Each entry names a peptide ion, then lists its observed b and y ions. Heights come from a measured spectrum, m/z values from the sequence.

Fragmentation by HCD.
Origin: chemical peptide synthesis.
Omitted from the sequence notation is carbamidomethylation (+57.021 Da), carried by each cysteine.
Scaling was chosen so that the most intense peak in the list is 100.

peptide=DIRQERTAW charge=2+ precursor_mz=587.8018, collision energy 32
205.097  6 = y1
229.118  1 = b2
276.134  2 = y2
377.182  1 = y3
385.219  2 = b3
399.714  3 = b6++
450.238  2 = b7++
473.746  3 = y7++
485.757  3 = b8++
513.278  1 = b4
530.288  100 = y8++
533.283  3 = y4
642.321  2 = b5
662.326  1 = y5
790.384  4 = y6
970.506  1 = b8

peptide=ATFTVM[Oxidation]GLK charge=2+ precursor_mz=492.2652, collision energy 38
147.113  50 = y1
173.092  57 = b2
260.197  17 = y2
317.218  69 = y3
421.208  2 = b4
464.254  68 = y4
563.322  60 = y5
664.370  100 = y6
811.438  34 = y7
912.486  3 = y8

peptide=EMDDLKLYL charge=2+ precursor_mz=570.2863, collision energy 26
132.102  100 = y1
261.090  14 = b2
295.165  56 = y2
376.117  3 = b3
408.249  3 = y3
440.245  3 = y7++
491.144  5 = b4
504.739  5 = b8++
505.765  6 = y8++
536.344  58 = y4
604.228  7 = b5
649.428  33 = y5
732.323  4 = b6
764.455  24 = y6
845.407  27 = b7
879.482  87 = y7
1008.471  27 = b8
1010.523  5 = y8

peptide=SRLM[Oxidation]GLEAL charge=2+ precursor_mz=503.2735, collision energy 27
132.102  50 = y1
203.139  42 = y2
244.140  2 = b2
281.144  2 = b5++
332.182  3 = y3
337.686  9 = b6++
357.224  1 = b3
402.208  13 = b7++
437.726  8 = b8++
502.287  1 = y5
504.260  10 = b4
561.281  16 = b5
674.365  32 = b6
762.407  1 = y7
803.408  100 = b7
874.445  62 = b8

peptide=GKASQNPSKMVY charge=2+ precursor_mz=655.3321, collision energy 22
182.081  5 = y1
186.124  3 = b2
257.161  1 = b3
281.150  5 = y2
344.193  1 = b4
412.190  3 = y3
449.741  1 = b9++
472.251  2 = b5
515.261  12 = b10++
540.285  1 = y4
564.795  100 = b11++
586.294  6 = b6
626.821  1 = y11++
627.317  1 = y5
683.347  1 = b7
724.370  5 = y6
770.379  2 = b8
838.413  2 = y7
898.474  5 = b9
966.471  1 = y8
1029.515  5 = b10
1053.503  2 = y9
1124.541  3 = y10
1128.583  2 = b11

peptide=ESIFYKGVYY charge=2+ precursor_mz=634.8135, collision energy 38
182.081  100 = y1
217.082  42 = b2
330.166  17 = b3
345.145  50 = y2
477.234  9 = b4
629.329  44 = y5
640.298  4 = b5
792.393  19 = y6
825.414  22 = b7
924.483  8 = b8
939.461  14 = y7

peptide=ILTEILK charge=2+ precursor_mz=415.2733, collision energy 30
147.113  7 = y1
227.175  23 = b2
260.197  14 = y2
302.189  1 = y5++
328.223  1 = b3
358.731  1 = y6++
373.281  8 = y3
457.266  9 = b4
502.324  5 = y4
570.350  2 = b5
603.371  100 = y5
716.455  51 = y6

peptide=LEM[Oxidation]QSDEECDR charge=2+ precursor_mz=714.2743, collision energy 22
175.119  5 = y1
243.134  13 = b2
290.146  3 = y2
390.169  14 = b3
450.177  10 = y3
518.228  12 = b4
519.693  1 = y8++
579.219  11 = y4
593.211  100 = y9++
605.260  7 = b5
657.732  12 = y10++
708.262  10 = y5
720.287  7 = b6
823.289  16 = y6
849.329  5 = b7
910.321  28 = y7
978.372  4 = b8
1038.379  20 = y8
1138.403  2 = b9
1185.415  13 = y9
1253.430  3 = b10